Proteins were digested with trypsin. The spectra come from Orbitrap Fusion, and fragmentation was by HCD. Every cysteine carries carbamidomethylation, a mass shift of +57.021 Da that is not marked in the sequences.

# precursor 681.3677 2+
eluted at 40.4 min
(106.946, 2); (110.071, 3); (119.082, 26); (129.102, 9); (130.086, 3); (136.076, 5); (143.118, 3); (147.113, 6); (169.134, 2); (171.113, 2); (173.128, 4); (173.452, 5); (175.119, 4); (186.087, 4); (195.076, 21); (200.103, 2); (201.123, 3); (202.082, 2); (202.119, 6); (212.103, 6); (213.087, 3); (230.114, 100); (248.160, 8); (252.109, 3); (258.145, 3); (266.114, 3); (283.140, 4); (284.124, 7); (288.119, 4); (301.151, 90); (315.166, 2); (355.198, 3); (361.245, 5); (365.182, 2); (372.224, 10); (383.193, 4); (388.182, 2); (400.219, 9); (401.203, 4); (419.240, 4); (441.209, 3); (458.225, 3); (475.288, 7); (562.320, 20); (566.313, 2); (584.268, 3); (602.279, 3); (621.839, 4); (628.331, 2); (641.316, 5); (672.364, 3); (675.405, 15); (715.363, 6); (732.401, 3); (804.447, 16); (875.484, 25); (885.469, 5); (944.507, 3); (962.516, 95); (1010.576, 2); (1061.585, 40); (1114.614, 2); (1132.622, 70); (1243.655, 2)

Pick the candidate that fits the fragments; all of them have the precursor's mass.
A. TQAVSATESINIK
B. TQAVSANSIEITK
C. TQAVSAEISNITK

The answer is C.

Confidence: 0.99
Ions assigned:
mz,ion
230.114,b2+
962.516,y9+
301.151,b3+
1132.622,y11+
1061.585,y10+
875.484,y8+
562.320,y5+
804.447,y7+
675.405,y6+
372.224,a4+
129.102,y1-H2O+
400.219,b4+
248.160,y2+
475.288,y4+
284.124,b3-NH3+
212.103,b2-H2O+
147.113,y1+
202.119,a2+
361.245,y3+
621.839,y12-H2O++
283.140,b3-H2O+
173.128,internal IS-CO
288.119,internal SAE
401.203,internal SAEI
383.193,b4-NH3+
213.087,b2-NH3+
201.123,internal IS
944.507,y9-H2O+
143.118,internal AV-CO
130.086,y1-NH3+
258.145,internal AVS
672.364,p-H2O++
200.103,internal QA
315.166,internal ISN
1114.614,y11-H2O+
202.082,internal SN
171.113,internal AV
1243.655,y12-NH3+